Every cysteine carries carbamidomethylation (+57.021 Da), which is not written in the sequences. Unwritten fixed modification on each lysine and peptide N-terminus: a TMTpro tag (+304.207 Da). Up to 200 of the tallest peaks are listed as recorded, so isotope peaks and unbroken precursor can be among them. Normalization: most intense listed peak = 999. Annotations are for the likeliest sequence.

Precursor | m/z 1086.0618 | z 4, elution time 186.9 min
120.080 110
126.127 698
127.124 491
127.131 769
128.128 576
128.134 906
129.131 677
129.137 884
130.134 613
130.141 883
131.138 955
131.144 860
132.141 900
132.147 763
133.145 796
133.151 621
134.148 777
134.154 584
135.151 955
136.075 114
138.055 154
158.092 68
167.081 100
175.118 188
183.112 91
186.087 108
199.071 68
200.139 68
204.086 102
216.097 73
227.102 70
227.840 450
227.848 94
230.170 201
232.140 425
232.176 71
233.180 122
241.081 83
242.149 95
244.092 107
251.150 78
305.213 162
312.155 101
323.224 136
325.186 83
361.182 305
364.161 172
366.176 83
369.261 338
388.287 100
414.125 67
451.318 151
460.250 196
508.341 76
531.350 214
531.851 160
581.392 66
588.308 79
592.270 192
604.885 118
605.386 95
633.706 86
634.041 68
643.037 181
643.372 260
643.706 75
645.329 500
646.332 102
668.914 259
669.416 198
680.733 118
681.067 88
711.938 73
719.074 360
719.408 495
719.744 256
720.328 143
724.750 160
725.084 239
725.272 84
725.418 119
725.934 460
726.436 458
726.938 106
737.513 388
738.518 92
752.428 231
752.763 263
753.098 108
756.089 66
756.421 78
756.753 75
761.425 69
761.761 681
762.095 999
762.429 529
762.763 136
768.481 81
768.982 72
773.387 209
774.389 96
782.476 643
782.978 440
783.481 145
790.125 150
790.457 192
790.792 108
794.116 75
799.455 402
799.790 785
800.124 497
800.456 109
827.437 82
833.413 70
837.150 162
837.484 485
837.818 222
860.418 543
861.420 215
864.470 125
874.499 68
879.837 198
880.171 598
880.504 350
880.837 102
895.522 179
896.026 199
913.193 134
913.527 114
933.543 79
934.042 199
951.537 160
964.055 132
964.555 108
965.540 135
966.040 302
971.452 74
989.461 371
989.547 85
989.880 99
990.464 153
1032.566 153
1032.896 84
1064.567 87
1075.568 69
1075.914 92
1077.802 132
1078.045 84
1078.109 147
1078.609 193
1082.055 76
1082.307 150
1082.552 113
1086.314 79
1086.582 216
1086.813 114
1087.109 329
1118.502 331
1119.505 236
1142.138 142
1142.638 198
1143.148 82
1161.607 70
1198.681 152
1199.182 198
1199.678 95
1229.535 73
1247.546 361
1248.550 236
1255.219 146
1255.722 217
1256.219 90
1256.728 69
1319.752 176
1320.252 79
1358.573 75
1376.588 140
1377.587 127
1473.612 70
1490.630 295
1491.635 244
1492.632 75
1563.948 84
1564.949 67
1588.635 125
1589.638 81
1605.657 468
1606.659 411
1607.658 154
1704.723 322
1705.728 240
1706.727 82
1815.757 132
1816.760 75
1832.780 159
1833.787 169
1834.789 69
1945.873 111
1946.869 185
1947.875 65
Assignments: 175.12: y1 +R, 232.14: y2 +G, 361.18: y3 +E, 460.25: y4 +V, 588.31: y5 +Q, 645.33: y6 +G, 773.39: y7 +Q, 860.42: y8 +S, 989.46: y9 +E, 1118.50: y10 +E, 1247.55: y11 +E, 1376.59: y12 +E, 1490.63: y13 +N, 1605.66: y14 +D, 1704.72: y15 +V, 1832.78: y16 +Q, 1945.87: y17 +L, 737.51: b1 +K, 369.26: b1 2+, 531.35: b4 2+ +PLN, 604.89: b5 2+ +F, 668.91: b6 2+ +Q, 725.93: b7 2+ +N, 1563.95: b8 +L, 782.48: b8 2+, 895.52: b10 2+ +PE, 964.06: b11 2+ +H, 643.04: b11 3+, 680.73: b12 3+ +L, 1078.11: b13 2+ +D, 719.07: b13 3+, 1142.14: b14 2+ +Q, 761.76: b14 3+, 1198.68: b15 2+ +L, 799.46: b15 3+, 1255.22: b16 2+ +L, 837.15: b16 3+, 879.84: b17 3+ +Q, 158.09: y1-NH3, 971.45: y9-H2O, 1229.54: y11-H2O, 1358.57: y12-H2O, 1473.61: y13-NH3, 1588.64: y14-NH3, 1815.76: y16-NH3, 186.09: internal QG, 216.10: internal SQ, 227.10: internal PE, 242.15: internal QL, 244.09: internal DQ, 251.15: internal HL, 325.19: internal PLN, 364.16: internal PEH, 366.18: internal HLD, 592.27: internal PEHLD, 720.33: internal PEHLDQ, 120.08: imm(F), 305.21: cleaved tag, 126.13: reporter ion, 127.12: reporter ion, 127.13: reporter ion, 128.13: reporter ion, 128.13: reporter ion, 129.13: reporter ion, 129.14: reporter ion, 130.13: reporter ion, 130.14: reporter ion, 131.14: reporter ion, 131.14: reporter ion, 132.14: reporter ion, 132.15: reporter ion, 133.15: reporter ion, 133.15: reporter ion, 134.15: reporter ion, 134.15: reporter ion, 135.15: reporter ion, 531.85: b4 2+ 13C, 605.39: b5 2+ 13C, 643.37: b11 3+ 13C, 643.71: b11 3+ 13C2, 646.33: y6 13C, 669.42: b6 2+ 13C, 681.07: b12 3+ 13C, 719.41: b13 3+ 13C, 719.74: b13 3+ 13C2, 726.44: b7 2+ 13C, 726.94: b7 2+ 13C2, 738.52: b1 13C, 762.10: b14 3+ 13C, 762.43: b14 3+ 13C2, 762.76: b14 3+ 13C3, 774.39: y7 13C, 782.98: b8 2+ 13C, 783.48: b8 2+ 13C2, 799.79: b15 3+ 13C, 800.12: b15 3+ 13C2, 800.46: b15 3+ 13C3, 861.42: y8 13C, 880.17: b17 3+ 13C, 880.50: b17 3+ 13C2, 880.84: b17 3+ 13C3, 896.03: b10 2+ 13C, 964.56: b11 2+ 13C, 990.46: y9 13C, 1078.61: b13 2+ 13C, 1119.51: y10 13C, 1142.64: b14 2+ 13C, 1143.15: b14 2+ 13C2, 1199.18: b15 2+ 13C, 1199.68: b15 2+ 13C2, 1248.55: y11 13C, 1255.72: b16 2+ 13C, 1256.22: b16 2+ 13C2, 1256.73: b16 2+ 13C3, 1377.59: y12 13C, 1491.64: y13 13C, 1492.63: y13 13C2, 1564.95: b8 13C, 1589.64: y14-NH3 13C, 1606.66: y14 13C, 1607.66: y14 13C2, 1705.73: y15 13C, 1706.73: y15 13C2, 1816.76: y16-NH3 13C, 1833.79: y16 13C, 1834.79: y16 13C2, 1946.87: y17 13C, 1947.88: y17 13C2
Proposed sequence: KPLNFQNLPEHLDQLLQVDNEEEESQGQVEGR
Chance of being right: 99%
Precursor mass error: +0.3 ppm | Matched intensity: 80% | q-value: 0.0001 | Protein: E3 ubiquitin-protein ligase RNF123 (RNF123, Q5XPI4) | Position in protein: 57-88 | Observed mass: 4340.218 Da | Order taken from the database: P2-N4, P9-E10

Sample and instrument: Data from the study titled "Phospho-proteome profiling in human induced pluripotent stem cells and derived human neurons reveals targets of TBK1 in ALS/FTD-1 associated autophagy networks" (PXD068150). Material from Homo sapiens was analysed. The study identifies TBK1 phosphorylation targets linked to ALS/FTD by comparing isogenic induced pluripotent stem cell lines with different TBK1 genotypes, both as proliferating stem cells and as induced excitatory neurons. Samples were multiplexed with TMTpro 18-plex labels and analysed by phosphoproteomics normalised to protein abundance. Experimental condition: method: TMTpro 18-plex, Orbitrap HCD MS2. Proteolytic enzyme: trypsin. Fragmentation method: HCD.